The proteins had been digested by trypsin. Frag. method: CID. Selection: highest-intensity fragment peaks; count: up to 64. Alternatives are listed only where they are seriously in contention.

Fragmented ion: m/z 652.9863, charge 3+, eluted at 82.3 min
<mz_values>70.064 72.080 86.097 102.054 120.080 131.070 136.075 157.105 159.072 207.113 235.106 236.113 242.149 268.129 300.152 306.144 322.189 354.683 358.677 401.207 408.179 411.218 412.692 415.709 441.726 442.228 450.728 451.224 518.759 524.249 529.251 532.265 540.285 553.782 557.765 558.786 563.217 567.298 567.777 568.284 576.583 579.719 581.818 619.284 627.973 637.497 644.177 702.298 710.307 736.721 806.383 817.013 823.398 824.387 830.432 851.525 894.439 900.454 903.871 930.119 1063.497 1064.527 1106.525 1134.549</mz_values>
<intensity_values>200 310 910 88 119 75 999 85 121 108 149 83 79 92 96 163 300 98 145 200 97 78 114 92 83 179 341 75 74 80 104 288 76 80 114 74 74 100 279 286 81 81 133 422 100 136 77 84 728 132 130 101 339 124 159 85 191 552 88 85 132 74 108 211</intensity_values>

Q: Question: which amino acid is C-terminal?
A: Arginine, symbol R.

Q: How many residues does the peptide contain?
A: 17 residues long.

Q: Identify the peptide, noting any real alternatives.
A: RFDAEPIAYALGESDFR
Confidence: 99%
Competing matches: -

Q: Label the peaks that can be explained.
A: 70.064 -> P immonium, 86.097 -> L/I immonium, 102.054 -> E immonium, 120.080 -> F immonium, 136.075 -> Y immonium, 207.113 -> internal-AY-CO, 235.106 -> internal-AY, 242.149 -> internal-ALG, 306.144 -> internal-AYA, 322.189 -> y2, 358.677 -> b6 2+, 441.726 -> b8-H2O 2+, 442.228 -> b8-NH3 2+, 450.728 -> b8 2+, 524.249 -> y4, 529.251 -> y9 2+, 532.265 -> b9 2+, 558.786 -> b10-H2O 2+, 567.777 -> b10 2+, 568.284 -> b10 2+ isotope, 619.284 -> b5, 710.307 -> y6, 806.383 -> y7-NH3, 823.398 -> y7, 894.439 -> y8, 900.454 -> b8, 1134.549 -> b10

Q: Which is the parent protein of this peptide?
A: Adenosine deaminase (HFX_2758, I3R875), residues 33 to 49.

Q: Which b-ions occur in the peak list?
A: b5, b6, b8, b9 and b10.

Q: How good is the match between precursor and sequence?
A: Calculated m/z 652.9865 implies an error of -0.3 ppm.

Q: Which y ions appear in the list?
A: y2, y4, y6, y7, y8 and y9.